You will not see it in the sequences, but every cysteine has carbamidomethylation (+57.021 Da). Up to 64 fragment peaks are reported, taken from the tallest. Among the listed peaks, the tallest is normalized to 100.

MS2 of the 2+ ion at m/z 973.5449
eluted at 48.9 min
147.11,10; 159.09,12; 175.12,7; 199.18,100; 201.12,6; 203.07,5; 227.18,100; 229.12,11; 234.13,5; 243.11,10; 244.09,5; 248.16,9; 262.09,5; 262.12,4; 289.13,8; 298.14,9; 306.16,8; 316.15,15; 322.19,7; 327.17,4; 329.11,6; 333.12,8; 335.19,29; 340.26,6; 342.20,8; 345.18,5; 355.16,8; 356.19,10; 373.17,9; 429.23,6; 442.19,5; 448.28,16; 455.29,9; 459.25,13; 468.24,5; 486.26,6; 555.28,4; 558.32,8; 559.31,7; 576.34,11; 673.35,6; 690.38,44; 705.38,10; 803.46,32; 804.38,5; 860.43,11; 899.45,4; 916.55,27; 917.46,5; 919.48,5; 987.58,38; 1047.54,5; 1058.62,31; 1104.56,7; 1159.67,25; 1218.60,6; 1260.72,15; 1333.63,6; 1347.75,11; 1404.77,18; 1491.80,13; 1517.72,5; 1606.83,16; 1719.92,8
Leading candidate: IIIDSGSTTAALINQLSTK
Confidence: very high
Alternatives: none
Mods: none | Formula: C84H148N22O30 | Calculated monoisotopic mass: 1945.0732 Da | Precursor mass error: +1.1 ppm | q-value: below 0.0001 | Source protein: Glucitol operon repressor (VSAL_I2823, B6EN89) | Residues: 96-114 | Organism: Aliivibrio salmonicida | Measured neutral mass: 1945.075 Da
Ions assigned: 147.11 [y1], 199.18 [a2], 201.12 [internal LS], 203.07 [internal DS], 227.18 [b2], 229.12 [internal ID], 243.11 [internal NQ], 248.16 [y2], 298.14 [internal IDS-H2O], 316.15 [internal IDS], 335.19 [y3], 340.26 [b3], 342.20 [internal IID], 345.18 [internal TTAA], 356.19 [internal INQ], 373.17 [internal IDSG], 429.23 [internal IIDS], 448.28 [y4], 455.29 [b4], 559.31 [y5-NH3], 576.34 [y5], 673.35 [y6-NH3], 690.38 [y6], 803.46 [y7], 916.55 [y8], 987.58 [y9], 1058.62 [y10], 1159.67 [y11], 1260.72 [y12], 1347.75 [y13], 1404.77 [y14], 1491.80 [y15], 1606.83 [y16], 1719.92 [y17]

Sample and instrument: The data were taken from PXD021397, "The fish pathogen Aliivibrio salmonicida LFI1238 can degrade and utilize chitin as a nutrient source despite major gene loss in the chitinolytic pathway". Taxon: Aliivibrio salmonicida LFI1238. Conditions of this sample: strain: LFI1238; medium: minimal medium with 1% beta-chitin as sole carbon source; time: mid-exponential phase. The proteins underwent trypsin digestion. Instrument and fragmentation method: Q Exactive, HCD.